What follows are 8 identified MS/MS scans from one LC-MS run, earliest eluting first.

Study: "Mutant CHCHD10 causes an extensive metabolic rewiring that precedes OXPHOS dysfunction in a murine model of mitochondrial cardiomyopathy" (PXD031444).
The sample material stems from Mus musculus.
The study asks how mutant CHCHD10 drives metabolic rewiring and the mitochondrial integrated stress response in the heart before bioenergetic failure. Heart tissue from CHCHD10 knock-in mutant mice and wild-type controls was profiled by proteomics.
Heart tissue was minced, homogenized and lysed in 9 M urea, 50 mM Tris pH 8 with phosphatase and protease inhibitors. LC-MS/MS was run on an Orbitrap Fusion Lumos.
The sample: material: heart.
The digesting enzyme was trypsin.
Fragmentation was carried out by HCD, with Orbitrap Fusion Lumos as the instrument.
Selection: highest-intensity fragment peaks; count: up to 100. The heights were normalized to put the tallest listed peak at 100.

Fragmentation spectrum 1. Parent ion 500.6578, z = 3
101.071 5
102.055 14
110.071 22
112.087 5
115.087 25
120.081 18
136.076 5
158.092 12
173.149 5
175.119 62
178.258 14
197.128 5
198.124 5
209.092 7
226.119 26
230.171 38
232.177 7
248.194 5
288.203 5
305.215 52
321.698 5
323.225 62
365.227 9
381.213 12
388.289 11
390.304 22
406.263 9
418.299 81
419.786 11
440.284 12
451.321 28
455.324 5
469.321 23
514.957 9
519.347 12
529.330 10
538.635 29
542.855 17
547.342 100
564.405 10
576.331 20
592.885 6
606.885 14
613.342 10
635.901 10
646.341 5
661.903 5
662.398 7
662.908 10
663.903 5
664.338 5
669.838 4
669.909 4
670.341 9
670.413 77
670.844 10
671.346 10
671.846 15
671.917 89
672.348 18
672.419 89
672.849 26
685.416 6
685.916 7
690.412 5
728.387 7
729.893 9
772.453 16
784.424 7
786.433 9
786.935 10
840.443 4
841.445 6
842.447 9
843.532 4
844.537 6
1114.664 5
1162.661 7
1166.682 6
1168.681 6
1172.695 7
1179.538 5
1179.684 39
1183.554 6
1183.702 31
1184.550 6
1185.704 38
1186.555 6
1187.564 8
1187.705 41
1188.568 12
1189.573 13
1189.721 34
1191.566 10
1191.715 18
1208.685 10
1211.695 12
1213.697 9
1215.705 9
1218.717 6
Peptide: (+304.21)-TK(+304.21)VFQLR
Estimated probability: 90%
Explained intensity: 14%
Stretches of unproven order: none
Fragment annotation: 101.071: immonium Q; 112.087: immonium R-NH3; 120.081: immonium F; 158.092: y1-NH3; 175.119: y1; 288.203: y2; 305.215: cleaved tag; 406.263: b1; 419.786: b2²⁺; 469.321: b3²⁺; 542.855: b4²⁺; 606.885: b5²⁺; 662.398: y5

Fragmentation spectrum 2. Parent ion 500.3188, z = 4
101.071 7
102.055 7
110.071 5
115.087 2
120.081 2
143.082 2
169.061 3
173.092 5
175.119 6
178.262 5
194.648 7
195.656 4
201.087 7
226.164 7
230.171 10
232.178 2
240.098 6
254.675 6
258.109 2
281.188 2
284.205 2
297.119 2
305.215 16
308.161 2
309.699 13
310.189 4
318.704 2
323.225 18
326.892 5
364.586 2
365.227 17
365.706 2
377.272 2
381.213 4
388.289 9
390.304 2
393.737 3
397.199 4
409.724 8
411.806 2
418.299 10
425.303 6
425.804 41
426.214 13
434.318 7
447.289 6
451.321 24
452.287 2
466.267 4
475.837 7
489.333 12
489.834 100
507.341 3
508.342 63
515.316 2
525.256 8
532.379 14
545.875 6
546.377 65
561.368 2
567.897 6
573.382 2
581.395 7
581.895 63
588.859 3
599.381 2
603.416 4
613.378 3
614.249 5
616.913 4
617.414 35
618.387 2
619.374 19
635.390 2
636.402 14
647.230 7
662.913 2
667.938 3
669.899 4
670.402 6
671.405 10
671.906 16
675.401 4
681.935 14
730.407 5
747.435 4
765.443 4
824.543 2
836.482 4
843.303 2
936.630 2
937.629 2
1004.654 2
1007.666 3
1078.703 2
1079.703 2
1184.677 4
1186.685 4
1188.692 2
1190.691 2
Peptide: (+304.21)-LK(+304.21)QLAAEQGK(+304.21)
Estimated probability: 99%
Explained intensity: 61%
Stretches of unproven order: none
Fragment annotation: 101.071: immonium Q; 102.055: immonium E; 115.087: internal AA-CO; 143.082: internal AA; 173.092: internal AE-CO; 201.087: internal AE; 226.164: y1²⁺; 240.098: internal EQ-H2O; 254.675: y2²⁺; 258.109: internal EQ; 305.215: cleaved tag; 310.189: y3-NH3²⁺; 318.704: y3²⁺; 390.304: a1; 418.299: b1; 425.804: b2²⁺; 451.321: y1; 489.834: b3²⁺; 508.342: y2; 546.377: b4²⁺; 561.368: internal K(+304.21)Q; 573.382: b5-NH3²⁺; 581.895: b5²⁺; 617.414: b6²⁺; 618.387: y3-H2O; 619.374: y3-NH3; 636.402: y3; 681.935: b7²⁺; 747.435: y4-H2O; 765.443: y4; 836.482: y5

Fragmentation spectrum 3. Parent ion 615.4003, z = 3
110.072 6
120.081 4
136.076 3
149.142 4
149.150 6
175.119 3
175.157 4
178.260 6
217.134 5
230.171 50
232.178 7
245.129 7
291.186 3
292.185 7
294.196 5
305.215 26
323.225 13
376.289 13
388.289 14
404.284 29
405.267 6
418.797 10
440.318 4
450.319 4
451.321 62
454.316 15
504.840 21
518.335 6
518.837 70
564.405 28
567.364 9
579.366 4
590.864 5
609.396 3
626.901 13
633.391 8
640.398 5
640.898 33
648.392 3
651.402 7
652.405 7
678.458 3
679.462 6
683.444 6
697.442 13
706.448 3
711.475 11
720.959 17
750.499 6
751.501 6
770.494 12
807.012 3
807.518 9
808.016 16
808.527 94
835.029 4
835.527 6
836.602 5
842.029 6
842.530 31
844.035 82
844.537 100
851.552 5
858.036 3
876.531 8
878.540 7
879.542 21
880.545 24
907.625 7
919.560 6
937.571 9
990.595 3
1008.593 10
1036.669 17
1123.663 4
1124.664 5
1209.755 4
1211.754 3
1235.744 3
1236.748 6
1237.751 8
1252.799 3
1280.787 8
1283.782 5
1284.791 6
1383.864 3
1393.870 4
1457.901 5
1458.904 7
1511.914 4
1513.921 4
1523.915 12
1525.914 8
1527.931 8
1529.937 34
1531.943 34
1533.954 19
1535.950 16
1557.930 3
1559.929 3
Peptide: (+304.21)-VK(+304.21)AEPFIK(+304.21)
Estimated probability: 99%
Explained intensity: 38%
Stretches of unproven order: none
Fragment annotation: 120.081: immonium F; 305.215: cleaved tag; 376.289: a1; 404.284: b1; 418.797: b2²⁺; 451.321: y1; 454.316: b3²⁺; 518.837: b4²⁺; 564.405: y2; 567.364: b5²⁺; 609.396: precursor-H2O³⁺; 633.391: internal K(+304.21)AE; 640.898: b6²⁺; 697.442: b7²⁺; 711.475: y3; 720.959: y7²⁺; 808.527: y4; 907.625: b3; 919.560: y5-H2O; 937.571: y5; 990.595: y6-H2O; 1036.669: b4; 1252.799: a6; 1280.787: b6; 1393.870: b7

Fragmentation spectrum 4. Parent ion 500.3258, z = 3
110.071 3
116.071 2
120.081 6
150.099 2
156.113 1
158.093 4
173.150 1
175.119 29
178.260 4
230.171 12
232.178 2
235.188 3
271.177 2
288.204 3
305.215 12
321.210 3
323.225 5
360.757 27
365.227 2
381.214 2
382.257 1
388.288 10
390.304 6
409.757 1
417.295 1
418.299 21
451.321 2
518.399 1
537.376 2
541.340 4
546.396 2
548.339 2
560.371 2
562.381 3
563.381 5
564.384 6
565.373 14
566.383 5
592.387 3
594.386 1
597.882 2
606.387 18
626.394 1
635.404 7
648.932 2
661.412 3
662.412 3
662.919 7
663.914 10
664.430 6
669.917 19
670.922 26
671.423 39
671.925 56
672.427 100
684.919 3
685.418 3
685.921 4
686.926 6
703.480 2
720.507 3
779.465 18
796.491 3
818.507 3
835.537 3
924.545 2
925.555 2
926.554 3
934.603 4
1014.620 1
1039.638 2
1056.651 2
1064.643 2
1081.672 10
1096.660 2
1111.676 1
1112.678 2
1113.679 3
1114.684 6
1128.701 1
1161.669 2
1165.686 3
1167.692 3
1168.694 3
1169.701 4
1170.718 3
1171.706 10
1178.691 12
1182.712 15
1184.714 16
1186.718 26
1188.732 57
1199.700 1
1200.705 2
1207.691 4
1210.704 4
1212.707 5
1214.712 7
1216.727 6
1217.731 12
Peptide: (+304.21)-LFVDK(+304.21)IR
Estimated probability: 99%
Explained intensity: 24%
Stretches of unproven order: none
Fragment annotation: 120.081: immonium F; 158.093: y1-NH3; 175.119: y1; 271.177: y2-NH3; 288.204: y2; 305.215: cleaved tag; 360.757: y3²⁺; 390.304: a1; 409.757: y4-NH3²⁺; 418.299: b1; 537.376: a2; 541.340: y6²⁺; 565.373: b2; 606.387: b5²⁺; 703.480: y3-NH3; 720.507: y3; 779.465: b4; 818.507: y4-NH3; 835.537: y4; 934.603: y5; 1064.643: y6-NH3; 1081.672: y6

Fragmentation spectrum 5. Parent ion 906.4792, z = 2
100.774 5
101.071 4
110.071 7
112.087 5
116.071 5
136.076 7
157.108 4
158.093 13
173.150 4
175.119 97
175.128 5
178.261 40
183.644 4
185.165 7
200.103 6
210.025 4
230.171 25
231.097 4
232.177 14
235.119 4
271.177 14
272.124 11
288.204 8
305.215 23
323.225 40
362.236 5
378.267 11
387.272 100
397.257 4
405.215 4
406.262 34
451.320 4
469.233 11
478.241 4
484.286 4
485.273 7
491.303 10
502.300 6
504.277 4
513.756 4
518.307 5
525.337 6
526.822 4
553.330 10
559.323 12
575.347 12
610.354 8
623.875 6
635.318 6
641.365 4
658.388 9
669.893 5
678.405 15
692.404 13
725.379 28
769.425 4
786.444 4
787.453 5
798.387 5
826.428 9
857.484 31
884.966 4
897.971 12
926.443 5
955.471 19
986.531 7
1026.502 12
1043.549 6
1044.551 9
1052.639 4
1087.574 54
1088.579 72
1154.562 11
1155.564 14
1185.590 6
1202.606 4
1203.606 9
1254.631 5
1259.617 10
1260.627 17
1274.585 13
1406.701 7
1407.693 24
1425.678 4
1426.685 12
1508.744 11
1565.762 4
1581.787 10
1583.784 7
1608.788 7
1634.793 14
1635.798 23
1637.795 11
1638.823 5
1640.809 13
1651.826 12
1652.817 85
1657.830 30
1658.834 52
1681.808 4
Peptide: (+304.21)-TFGDTEAQVGDVLR
Estimated probability: 99%
Explained intensity: 51%
Stretches of unproven order: none
Fragment annotation: 101.071: immonium Q; 112.087: immonium R-NH3; 157.108: y1-H2O; 158.093: y1-NH3; 175.119: y1; 200.103: internal AQ; 231.097: internal TE; 271.177: y2-NH3; 272.124: internal VGD; 288.204: y2; 305.215: cleaved tag; 378.267: a1; 387.272: y3; 406.262: b1; 484.286: y4-H2O; 485.273: y4-NH3; 502.300: y4; 525.337: a2; 553.330: b2; 559.323: y5; 610.354: b3; 641.365: y6-NH3; 658.388: y6; 725.379: b4; 769.425: y7-NH3; 786.444: y7; 826.428: b5; 857.484: y8; 897.971: precursor-NH3²⁺; 955.471: b6; 986.531: y9; 1026.502: b7; 1087.574: y10; 1088.579: y10 isotope; 1154.562: b8; 1155.564: b8 isotope; 1185.590: y11-NH3; 1202.606: y11; 1259.617: y12; 1406.701: y13; 1425.678: b11

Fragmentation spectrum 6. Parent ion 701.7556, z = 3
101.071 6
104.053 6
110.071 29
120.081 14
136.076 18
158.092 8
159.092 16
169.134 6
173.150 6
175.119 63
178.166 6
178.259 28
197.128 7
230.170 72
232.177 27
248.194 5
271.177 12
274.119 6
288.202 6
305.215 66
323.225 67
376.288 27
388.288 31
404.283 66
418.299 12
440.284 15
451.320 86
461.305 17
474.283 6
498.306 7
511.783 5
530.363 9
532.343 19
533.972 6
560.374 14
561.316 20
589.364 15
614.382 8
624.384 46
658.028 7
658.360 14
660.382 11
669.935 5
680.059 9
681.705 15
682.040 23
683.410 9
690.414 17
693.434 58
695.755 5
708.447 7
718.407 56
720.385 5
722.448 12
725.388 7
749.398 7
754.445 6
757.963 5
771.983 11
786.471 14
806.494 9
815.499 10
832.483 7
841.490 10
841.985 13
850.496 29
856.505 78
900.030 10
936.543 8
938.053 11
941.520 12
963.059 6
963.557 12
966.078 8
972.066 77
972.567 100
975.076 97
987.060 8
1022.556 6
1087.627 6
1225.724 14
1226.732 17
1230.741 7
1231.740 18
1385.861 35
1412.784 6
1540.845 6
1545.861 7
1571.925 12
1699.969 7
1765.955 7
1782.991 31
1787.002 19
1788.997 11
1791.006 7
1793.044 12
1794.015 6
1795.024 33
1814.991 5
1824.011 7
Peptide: (+304.21)-VQGEPK(+304.21)PVVSWLR
Estimated probability: 99%
Explained intensity: 40%
Stretches of unproven order: P5-K6, P7-V8
Fragment annotation: 101.071: immonium Q; 158.092: y1-NH3; 159.092: immonium W; 175.119: y1; 271.177: y2-NH3; 288.202: y2; 305.215: cleaved tag; 376.288: a1; 404.283: b1; 474.283: y3; 532.343: b2; 561.316: y4; 589.364: b3; 624.384: b6²⁺; 660.382: y5; 690.414: a4; 693.434: y9²⁺; 695.755: precursor-H2O³⁺; 718.407: b4; 722.448: b8²⁺; 757.963: y10²⁺; 771.983: b9²⁺; 786.471: y11²⁺; 806.494: b10-H2O²⁺; 815.499: b10²⁺; 841.490: y12-H2O²⁺; 841.985: y12-NH3²⁺; 850.496: y12²⁺; 856.505: y7; 900.030: b11-NH3²⁺; 1230.741: b6-NH3; 1385.861: y9; 1571.925: y11; 1699.969: y12

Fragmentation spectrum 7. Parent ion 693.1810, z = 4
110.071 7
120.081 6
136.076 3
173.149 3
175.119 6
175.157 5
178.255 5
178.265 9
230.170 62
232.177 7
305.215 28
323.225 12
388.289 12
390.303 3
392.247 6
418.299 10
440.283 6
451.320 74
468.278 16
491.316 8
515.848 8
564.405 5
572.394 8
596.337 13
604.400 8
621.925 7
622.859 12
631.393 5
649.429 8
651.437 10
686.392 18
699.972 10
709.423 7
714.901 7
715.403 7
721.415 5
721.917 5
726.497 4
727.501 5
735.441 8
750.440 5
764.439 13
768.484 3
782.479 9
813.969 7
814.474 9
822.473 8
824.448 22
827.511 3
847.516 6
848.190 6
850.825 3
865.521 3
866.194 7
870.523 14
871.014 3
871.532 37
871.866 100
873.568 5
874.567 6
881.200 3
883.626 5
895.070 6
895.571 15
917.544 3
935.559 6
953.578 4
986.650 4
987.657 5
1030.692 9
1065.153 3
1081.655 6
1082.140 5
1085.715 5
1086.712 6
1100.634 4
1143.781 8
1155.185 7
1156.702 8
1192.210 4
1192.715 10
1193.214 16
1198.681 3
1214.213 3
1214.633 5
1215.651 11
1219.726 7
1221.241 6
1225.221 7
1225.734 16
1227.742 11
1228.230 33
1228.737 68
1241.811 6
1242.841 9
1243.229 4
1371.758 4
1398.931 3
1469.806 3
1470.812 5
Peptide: (+304.21)-YQLDK(+304.21)DGVVLFK(+304.21)K(+304.21)
Estimated probability: 99%
Explained intensity: 31%
Stretches of unproven order: K5-D6
Fragment annotation: 120.081: immonium F; 136.076: immonium Y; 305.215: cleaved tag; 440.283: a1; 451.320: y1; 468.278: b1; 515.848: y3²⁺; 572.394: y4²⁺; 596.337: b2; 621.925: y5²⁺; 649.429: y9³⁺; 686.392: b6²⁺; 699.972: y7²⁺; 709.423: b3; 714.901: b7²⁺; 715.403: b7²⁺ isotope; 764.439: b8²⁺; 813.969: b9²⁺; 814.474: b9²⁺ isotope; 824.448: b4; 870.523: b10²⁺; 883.626: y2; 1030.692: y3; 1143.781: y4; 1242.841: y5; 1398.931: y7
Apparently also in the isolation window: (+304.21)-SVLMSLK(+304.21) (2+, m/z 693.44): 491.316: b2; 564.405: y2; 604.400: b3; 651.437: y3; 735.441: b4; 782.479: y4; 822.473: b5; 935.559: b6

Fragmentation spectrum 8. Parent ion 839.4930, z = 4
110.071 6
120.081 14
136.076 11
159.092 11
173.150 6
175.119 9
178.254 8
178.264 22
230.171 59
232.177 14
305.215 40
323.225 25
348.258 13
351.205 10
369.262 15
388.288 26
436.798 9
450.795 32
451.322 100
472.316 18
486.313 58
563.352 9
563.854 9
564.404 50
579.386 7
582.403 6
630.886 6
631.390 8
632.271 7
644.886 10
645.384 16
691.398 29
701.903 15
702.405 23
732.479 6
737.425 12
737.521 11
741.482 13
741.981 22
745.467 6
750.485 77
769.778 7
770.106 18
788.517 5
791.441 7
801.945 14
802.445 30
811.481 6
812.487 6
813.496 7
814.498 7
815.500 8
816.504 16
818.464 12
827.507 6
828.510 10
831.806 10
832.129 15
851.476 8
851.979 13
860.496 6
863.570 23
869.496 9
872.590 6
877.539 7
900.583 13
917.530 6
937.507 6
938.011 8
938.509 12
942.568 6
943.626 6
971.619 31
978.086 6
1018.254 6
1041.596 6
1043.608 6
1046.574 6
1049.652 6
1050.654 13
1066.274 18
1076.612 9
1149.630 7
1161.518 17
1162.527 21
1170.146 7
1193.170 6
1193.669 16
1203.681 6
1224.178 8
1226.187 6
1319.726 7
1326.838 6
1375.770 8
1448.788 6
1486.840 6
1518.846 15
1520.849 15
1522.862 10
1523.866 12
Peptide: (+304.21)-K(+304.21)YAPGYNAEVGDK(+304.21)WIWLK(+304.21)
Estimated probability: 99%
Explained intensity: 50%
Stretches of unproven order: P4-G5, G11-D12
Fragment annotation: 136.076: immonium Y; 159.092: immonium W; 305.215: cleaved tag; 369.262: b1²⁺; 450.795: b2²⁺; 451.322: y1; 486.313: b3²⁺; 563.352: b5²⁺; 563.854: b5²⁺ isotope; 564.404: y2; 632.271: internal PGYNAE; 644.886: b6²⁺; 645.384: b6²⁺ isotope; 701.903: b7²⁺; 702.405: b7²⁺ isotope; 732.479: y3-H2O; 737.425: b8²⁺; 737.521: b1; 741.482: y6²⁺; 741.981: y6²⁺ isotope; 750.485: y3; 791.441: internal GDK(+304.21)W; 801.945: b9²⁺; 827.507: y8²⁺; 851.476: b10²⁺; 851.979: b10²⁺ isotope; 863.570: y4; 872.590: a2; 900.583: b2; 937.507: b12²⁺; 938.011: b12²⁺ isotope; 938.509: b12²⁺ 2nd isotope; 943.626: a3; 971.619: b3; 1049.652: y5; 1050.654: b4-H2O